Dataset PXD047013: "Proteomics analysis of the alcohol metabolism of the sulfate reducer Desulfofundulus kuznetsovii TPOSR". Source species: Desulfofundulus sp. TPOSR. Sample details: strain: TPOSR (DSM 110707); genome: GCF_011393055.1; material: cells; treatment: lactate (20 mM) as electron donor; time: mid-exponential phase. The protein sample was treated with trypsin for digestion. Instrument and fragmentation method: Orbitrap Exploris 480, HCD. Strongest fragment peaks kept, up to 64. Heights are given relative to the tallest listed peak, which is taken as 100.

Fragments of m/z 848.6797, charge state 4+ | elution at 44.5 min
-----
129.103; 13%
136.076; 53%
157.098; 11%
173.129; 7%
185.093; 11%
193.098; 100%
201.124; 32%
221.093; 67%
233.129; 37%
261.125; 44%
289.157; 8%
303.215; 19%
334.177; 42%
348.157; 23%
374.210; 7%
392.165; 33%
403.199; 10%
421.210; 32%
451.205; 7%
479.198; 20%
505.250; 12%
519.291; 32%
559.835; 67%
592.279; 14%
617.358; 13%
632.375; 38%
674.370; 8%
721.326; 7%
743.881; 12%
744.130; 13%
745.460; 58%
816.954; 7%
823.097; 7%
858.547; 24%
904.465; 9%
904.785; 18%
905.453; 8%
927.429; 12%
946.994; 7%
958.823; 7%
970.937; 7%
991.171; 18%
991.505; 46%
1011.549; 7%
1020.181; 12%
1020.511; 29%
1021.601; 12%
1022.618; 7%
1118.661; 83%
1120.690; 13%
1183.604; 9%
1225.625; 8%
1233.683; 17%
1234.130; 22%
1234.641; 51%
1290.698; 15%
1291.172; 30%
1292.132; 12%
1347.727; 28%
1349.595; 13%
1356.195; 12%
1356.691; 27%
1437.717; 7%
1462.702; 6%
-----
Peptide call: not identified